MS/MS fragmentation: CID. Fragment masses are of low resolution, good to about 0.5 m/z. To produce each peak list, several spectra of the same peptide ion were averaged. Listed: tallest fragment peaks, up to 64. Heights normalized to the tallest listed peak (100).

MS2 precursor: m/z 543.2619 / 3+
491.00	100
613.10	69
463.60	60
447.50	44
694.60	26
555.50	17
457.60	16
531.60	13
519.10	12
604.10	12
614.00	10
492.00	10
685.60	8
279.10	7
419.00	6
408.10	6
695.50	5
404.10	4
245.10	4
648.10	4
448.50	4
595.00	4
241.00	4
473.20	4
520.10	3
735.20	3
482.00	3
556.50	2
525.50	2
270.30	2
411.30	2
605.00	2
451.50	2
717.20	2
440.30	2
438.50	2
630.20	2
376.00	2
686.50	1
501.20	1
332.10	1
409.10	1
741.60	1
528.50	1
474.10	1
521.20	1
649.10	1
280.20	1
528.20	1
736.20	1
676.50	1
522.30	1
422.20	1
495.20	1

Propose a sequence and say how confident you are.
Q(-17.03)EYDESGPSIVHRK
Confidence: secure, 99%

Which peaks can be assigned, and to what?
419.00 y7++, 447.50 y8++, 491.00 y9++, 555.50 y10++, 613.10 y11++, 694.60 y12++, 463.60 y12+++, 241.00 b2, 404.10 b3, 519.10 b4, 648.10 b5, 735.20 b6, 604.10 y11-H2O++ or y11-NH3++, 520.10 b4 isotope, 649.10 b5 isotope, 736.20 b6 isotope

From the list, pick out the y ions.
y7, y8, y9, y10, y11 and y12.

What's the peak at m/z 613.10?
m/z 613.10 represents y11++, namely the last 11 residues (DESGPSIVHRK), charge 2+.

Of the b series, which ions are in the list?
b2, b3, b4, b5 and b6.